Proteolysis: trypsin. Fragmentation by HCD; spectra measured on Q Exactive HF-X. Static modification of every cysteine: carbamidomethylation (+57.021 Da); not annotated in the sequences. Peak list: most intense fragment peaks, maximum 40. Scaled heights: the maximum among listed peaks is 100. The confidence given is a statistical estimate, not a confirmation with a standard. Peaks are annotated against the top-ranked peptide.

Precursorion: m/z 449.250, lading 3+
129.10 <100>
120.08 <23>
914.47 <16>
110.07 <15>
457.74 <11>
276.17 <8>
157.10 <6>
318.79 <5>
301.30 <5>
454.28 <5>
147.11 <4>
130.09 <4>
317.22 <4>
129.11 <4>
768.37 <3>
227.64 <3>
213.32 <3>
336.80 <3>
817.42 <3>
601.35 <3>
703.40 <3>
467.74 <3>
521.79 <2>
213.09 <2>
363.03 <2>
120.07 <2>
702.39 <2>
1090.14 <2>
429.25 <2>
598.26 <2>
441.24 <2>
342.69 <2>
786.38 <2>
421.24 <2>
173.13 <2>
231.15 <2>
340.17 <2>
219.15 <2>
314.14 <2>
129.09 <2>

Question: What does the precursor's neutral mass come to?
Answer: Computed: 1344.728 Da. Method: (m/z − 1.00728) × 3.

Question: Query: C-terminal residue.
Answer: Lysine (K).

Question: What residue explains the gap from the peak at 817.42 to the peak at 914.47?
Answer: The two peaks differ by 97.05; this matches proline (P), residue mass 97.05.

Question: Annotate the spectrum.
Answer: 147.11 y(1); 317.22 y(3); 454.28 y(4); 227.64 y(4)^2+; 601.35 y(5); 702.39 y(6); 817.42 y(7); 914.47 y(8); 457.74 y(8)^2+; 521.79 y(9)^2+; 157.10 b(2); 130.09 y(1)-NH3; 342.69 y(6)-H2O^2+; 129.10 a(2); 276.17 a(3); 213.09 internal-PD; 314.14 internal-PDT; 598.26 internal-PDTFH; 110.07 imm H; 120.08 imm F

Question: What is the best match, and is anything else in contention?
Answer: GVFKPDTFHGLK (very high)

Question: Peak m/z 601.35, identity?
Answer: m/z 601.35 is due to y(5), that is, the last 5 residues (FHGLK), charge 1+.

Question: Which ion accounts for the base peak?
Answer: m/z: 129.10 | Ion: a(2) | Description: the first 2 residues (GV), charge 1+, minus CO

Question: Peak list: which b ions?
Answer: b2.

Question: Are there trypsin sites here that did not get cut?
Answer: Count: 0.